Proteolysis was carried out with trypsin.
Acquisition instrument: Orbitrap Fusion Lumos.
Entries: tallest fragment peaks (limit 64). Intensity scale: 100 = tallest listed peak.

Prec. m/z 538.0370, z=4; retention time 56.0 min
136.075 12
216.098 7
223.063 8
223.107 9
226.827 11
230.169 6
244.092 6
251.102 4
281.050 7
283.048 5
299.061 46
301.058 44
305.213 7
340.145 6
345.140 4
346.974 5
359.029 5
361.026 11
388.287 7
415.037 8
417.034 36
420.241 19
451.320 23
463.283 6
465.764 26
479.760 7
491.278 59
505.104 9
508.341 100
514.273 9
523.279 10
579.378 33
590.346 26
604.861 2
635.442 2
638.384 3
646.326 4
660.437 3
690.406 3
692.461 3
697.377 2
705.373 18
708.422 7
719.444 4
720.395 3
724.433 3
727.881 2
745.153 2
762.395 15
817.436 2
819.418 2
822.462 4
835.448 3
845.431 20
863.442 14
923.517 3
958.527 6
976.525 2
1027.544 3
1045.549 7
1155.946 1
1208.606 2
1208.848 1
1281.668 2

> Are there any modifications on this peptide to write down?
Yes, the following: a TMTpro tag on the N-terminus, deamidation on N4 and a TMTpro tag on K15.

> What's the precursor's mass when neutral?
Neutral mass: 2148.119 Da; formula: (m/z − 1.00728) × 4.

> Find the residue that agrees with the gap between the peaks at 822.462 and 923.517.
It works out to 101.055, which fits threonine (T) (residue mass 101.048).

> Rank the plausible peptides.
[TMTpro]-DAVN[Deamidated]GTISYTNEAGK[TMTpro], probability 99%

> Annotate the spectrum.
{"immonium Y": 136.075, "internal TN": 216.098, "internal SY-CO": 223.107, "internal NE": 244.092, "internal SY": 251.102, "cleaved tag": 305.213, "internal TNE": 345.140, "b1": 420.241, "y1": 451.320, "a2": 463.283, "b2": 491.278, "y2": 508.341, "y3": 579.378, "b3": 590.346, "y4-H2O": 690.406, "b4": 705.373, "y4": 708.422, "b5": 762.395, "y5": 822.462, "a6": 835.448, "b6-H2O": 845.431, "b6": 863.442, "y6": 923.517, "b7": 976.525, "b8-H2O": 1045.549, "b9-H2O": 1208.606}

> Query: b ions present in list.
b1, b2, b3, b4, b5, b6 and b7.

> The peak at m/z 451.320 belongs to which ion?
The ion at m/z 451.320 is y1, corresponding to the last residue (K), charge 1+.